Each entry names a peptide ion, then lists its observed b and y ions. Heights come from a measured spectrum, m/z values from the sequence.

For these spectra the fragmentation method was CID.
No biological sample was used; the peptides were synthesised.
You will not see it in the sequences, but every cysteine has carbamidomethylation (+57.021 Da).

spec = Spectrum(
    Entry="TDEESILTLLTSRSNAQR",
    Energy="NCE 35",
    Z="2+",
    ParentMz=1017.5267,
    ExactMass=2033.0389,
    mass_to_charge=[303.178, 346.124, 374.215, 475.167, 488.258, 516.781, 562.199, 573.323, 575.290, 623.847, 675.283, 680.389, 730.386, 731.391, 736.931, 780.447, 788.367, 818.423, 844.968, 866.442, 889.415, 909.489, 919.470, 930.471, 967.003, 1002.499, 1032.554, 1115.583, 1145.639, 1216.631, 1246.686, 1359.770, 1459.764, 1472.854, 1546.796, 1660.839, 1688.929, 1731.876, 1859.935],
    abundance=[1, 1, 1, 1, 1, 1, 1, 1, 4, 1, 1, 1, 1, 1, 1, 12, 1, 1, 16, 1, 1, 100, 1, 1, 3, 1, 1, 1, 1, 1, 1, 1, 2, 1, 1, 1, 1, 1, 4],
    label=["y2", "b3", "y3", "b4", "y4", "y9(2+)", "b5", "y10(2+)", "y5", "y11(2+)", "b6", "y12(2+)", "b13(2+)", "y6", "y13(2+)", "y14(2+)", "b7", "y7", "y15(2+)", "b16(2+)", "b8", "y16(2+)", "y8", "b17(2+)", "y17(2+)", "b9", "y9", "b10", "y10", "b11", "y11", "y12", "b13", "y13", "b14", "b15", "y15", "b16", "b17"]
)

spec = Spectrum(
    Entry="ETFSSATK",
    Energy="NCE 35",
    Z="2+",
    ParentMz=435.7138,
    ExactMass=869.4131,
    mass_to_charge=[147.113, 231.098, 247.134, 248.160, 319.198, 320.669, 371.193, 378.166, 406.230, 465.198, 493.262, 552.230, 623.267, 640.330, 724.315, 741.378],
    abundance=[22, 7, 1, 31, 58, 68, 3, 3, 90, 1, 100, 1, 1, 39, 4, 3],
    label=["y1", "b2", "y5(2+)", "y2", "y3", "y6(2+)", "y7(2+)", "b3", "y4", "b4", "y5", "b5", "b6", "y6", "b7", "y7"]
)

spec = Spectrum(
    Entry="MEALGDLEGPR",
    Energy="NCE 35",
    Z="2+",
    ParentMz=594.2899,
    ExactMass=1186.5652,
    mass_to_charge=[175.119, 261.090, 272.172, 286.164, 329.193, 332.127, 343.677, 372.188, 428.730, 445.212, 458.236, 502.233, 528.770, 571.320, 617.260, 686.347, 730.344, 743.368, 856.452, 859.387, 916.408, 927.489, 1013.461, 1056.532],
    abundance=[1, 25, 3, 1, 23, 41, 1, 1, 1, 17, 12, 4, 4, 12, 6, 14, 6, 100, 29, 15, 3, 57, 1, 5],
    label=["y1", "b2", "y2", "y5(2+)", "y3", "b3", "y6(2+)", "y7(2+)", "y8(2+)", "b4", "y4", "b5", "y10(2+)", "y5", "b6", "y6", "b7", "y7", "y8", "b8", "b9", "y9", "b10", "y10"]
)

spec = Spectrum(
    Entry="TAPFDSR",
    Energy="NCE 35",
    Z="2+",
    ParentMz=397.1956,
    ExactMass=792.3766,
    mass_to_charge=[173.092, 175.119, 262.151, 270.145, 311.153, 346.672, 377.178, 417.213, 524.246, 532.240, 619.272, 621.299, 692.336],
    abundance=[8, 1, 3, 1, 100, 1, 1, 1, 1, 1, 1, 27, 1],
    label=["b2", "y1", "y2", "b3", "y5(2+)", "y6(2+)", "y3", "b4", "y4", "b5", "b6", "y5", "y6"]
)

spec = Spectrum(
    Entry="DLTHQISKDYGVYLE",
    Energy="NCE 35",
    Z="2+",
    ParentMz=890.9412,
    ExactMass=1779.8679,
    mass_to_charge=[261.145, 330.166, 398.203, 424.208, 462.251, 467.225, 519.764, 523.276, 537.261, 580.298, 595.283, 601.296, 629.807, 657.832, 679.341, 708.367, 726.362, 743.361, 760.873, 776.886, 795.400, 817.415, 833.428, 858.388, 923.495, 986.483, 1038.521, 1073.515, 1186.599, 1201.585, 1258.606, 1314.658, 1357.675, 1451.717, 1520.738, 1552.764, 1633.822],
    abundance=[1, 1, 1, 10, 1, 4, 1, 1, 1, 2, 15, 4, 3, 3, 23, 42, 18, 10, 46, 4, 22, 100, 4, 4, 8, 6, 14, 20, 12, 17, 6, 6, 56, 1, 5, 1, 1],
    label=["y2", "b3", "b7(2+)", "y3", "b8(2+)", "b4", "b9(2+)", "y4", "y9(2+)", "y5", "b5", "b10(2+)", "b11(2+)", "y11(2+)", "b12(2+)", "b6", "y12(2+)", "y6", "b13(2+)", "y13(2+)", "b7", "b14(2+)", "y14(2+)", "y7", "b8", "y8", "b9", "y9", "y10", "b10", "b11", "y11", "b12", "y12", "b13", "y13", "b14"]
)

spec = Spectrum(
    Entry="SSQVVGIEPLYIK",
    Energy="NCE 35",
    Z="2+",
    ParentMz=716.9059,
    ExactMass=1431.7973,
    mass_to_charge=[260.197, 303.130, 381.723, 402.198, 423.260, 438.265, 501.267, 536.344, 558.288, 629.874, 633.397, 671.372, 673.390, 762.440, 800.415, 875.524, 897.468, 932.545, 1010.552, 1031.614, 1130.682, 1173.615, 1258.741, 1286.699],
    abundance=[5, 5, 1, 18, 4, 1, 33, 1, 7, 8, 26, 28, 1, 48, 17, 16, 1, 100, 5, 40, 7, 11, 1, 8],
    label=["y2", "b3", "y6(2+)", "b4", "y3", "y7(2+)", "b5", "y4", "b6", "y11(2+)", "y5", "b7", "y12(2+)", "y6", "b8", "y7", "b9", "y8", "b10", "y9", "y10", "b11", "y11", "b12"]
)

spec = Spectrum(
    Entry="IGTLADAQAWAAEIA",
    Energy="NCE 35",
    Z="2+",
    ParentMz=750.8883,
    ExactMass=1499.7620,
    mass_to_charge=[272.160, 332.182, 385.245, 403.219, 456.282, 474.256, 571.309, 642.346, 660.335, 731.372, 770.404, 841.441, 859.431, 930.468, 1027.521, 1045.495, 1098.558, 1116.532, 1169.595, 1229.616, 1298.638, 1330.664],
    abundance=[8, 6, 10, 7, 9, 18, 9, 28, 25, 41, 13, 20, 9, 5, 54, 9, 25, 2, 35, 2, 100, 1],
    label=["b3", "y3", "b4", "y4", "b5", "y5", "b6", "b7", "y6", "y7", "b8", "b9", "y8", "y9", "b10", "y10", "b11", "y11", "b12", "y12", "b13", "y13"]
)

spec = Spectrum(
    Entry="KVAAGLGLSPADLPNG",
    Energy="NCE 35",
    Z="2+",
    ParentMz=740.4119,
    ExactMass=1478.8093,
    mass_to_charge=[228.171, 287.135, 299.208, 370.245, 399.248, 400.219, 427.266, 483.293, 515.246, 540.350, 586.283, 597.348, 597.372, 645.874, 683.336, 702.896, 710.456, 770.368, 797.488, 883.452, 894.541, 940.473, 965.578, 1053.557, 1080.605, 1110.579, 1181.616, 1193.689, 1252.653, 1290.742, 1351.722],
    abundance=[1, 40, 2, 3, 1, 9, 1, 1, 2, 16, 1, 5, 5, 8, 34, 12, 37, 30, 34, 2, 1, 14, 8, 2, 17, 4, 4, 100, 2, 1, 1],
    label=["b2", "y3", "b3", "b4", "b9(2+)", "y4", "b5", "b11(2+)", "y5", "b6", "y6", "b13(2+)", "b7", "b14(2+)", "y7", "b15(2+)", "b8", "y8", "b9", "y9", "b10", "y10", "b11", "y11", "b12", "y12", "y13", "b13", "y14", "b14", "y15"]
)

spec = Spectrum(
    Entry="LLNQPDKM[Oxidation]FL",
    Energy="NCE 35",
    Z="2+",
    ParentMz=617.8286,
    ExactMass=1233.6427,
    mass_to_charge=[227.175, 279.170, 335.167, 341.218, 383.694, 405.229, 426.206, 447.723, 469.277, 478.747, 504.745, 552.281, 554.301, 561.287, 566.330, 669.328, 681.357, 766.380, 809.452, 894.439, 956.487, 1008.482, 1103.555, 1121.566],
    abundance=[9, 29, 1, 15, 1, 1, 5, 1, 37, 15, 19, 82, 9, 15, 3, 3, 5, 100, 9, 5, 60, 17, 10, 2],
    label=["b2", "y2", "y5(2+)", "b3", "y6(2+)", "b7(2+)", "y3", "y7(2+)", "b4", "b8(2+)", "y8(2+)", "b9(2+)", "y4", "y9(2+)", "b5", "y5", "b6", "y6", "b7", "y7", "b8", "y8", "b9", "y9"]
)